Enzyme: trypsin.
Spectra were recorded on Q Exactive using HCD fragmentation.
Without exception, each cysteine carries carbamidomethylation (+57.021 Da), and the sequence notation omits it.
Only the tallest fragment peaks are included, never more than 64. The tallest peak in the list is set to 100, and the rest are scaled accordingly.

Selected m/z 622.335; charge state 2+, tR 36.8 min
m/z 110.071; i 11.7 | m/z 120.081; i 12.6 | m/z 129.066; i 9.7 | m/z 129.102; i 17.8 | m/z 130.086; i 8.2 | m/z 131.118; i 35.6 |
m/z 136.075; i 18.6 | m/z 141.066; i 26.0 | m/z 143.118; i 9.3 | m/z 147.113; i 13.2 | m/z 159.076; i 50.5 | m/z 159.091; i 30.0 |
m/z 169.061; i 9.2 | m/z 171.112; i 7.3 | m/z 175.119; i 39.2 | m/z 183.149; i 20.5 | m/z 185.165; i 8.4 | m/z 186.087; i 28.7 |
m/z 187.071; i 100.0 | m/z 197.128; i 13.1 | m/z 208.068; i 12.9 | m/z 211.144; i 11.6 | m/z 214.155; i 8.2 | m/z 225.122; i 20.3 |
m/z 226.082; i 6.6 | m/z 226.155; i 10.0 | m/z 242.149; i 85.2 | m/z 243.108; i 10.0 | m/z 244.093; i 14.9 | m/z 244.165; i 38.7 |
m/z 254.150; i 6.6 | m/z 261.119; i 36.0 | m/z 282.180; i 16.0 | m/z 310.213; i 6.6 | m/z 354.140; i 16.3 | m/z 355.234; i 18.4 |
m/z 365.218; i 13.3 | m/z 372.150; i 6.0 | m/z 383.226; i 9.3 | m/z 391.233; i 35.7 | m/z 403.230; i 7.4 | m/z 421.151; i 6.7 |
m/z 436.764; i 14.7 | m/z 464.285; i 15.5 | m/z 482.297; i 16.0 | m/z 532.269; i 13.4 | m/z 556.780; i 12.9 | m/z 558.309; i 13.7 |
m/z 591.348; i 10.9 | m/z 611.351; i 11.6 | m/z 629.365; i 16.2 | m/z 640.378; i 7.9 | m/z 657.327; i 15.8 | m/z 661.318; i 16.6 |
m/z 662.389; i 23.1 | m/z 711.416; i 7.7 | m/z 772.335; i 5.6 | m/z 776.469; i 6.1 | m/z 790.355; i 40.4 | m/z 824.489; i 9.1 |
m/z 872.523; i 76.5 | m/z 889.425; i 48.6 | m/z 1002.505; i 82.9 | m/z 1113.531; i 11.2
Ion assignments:
120.08	immonium F
129.10	y1-H2O
130.09	y1-NH3
147.11	y1
159.08	a2
169.06	b2-H2O
187.07	b2
226.08	b3-H2O
226.16	y2-H2O
244.09	b3
244.17	y2
282.18	internal-PIA
354.14	b4-H2O
372.15	b4
383.23	internal-PIAT
391.23	y3
436.76	y8(2+)
482.30	internal-PIATV
591.35	y5
629.37	internal-PIATVF
662.39	y6
872.52	y8
Matches:
* GEGQPIATVFPK | 90%
Modified residues: none
Explained intensity: 39%
Bonds covered: 8 of 11
Order taken from the database: G1-E2, P5-I6, T8-V9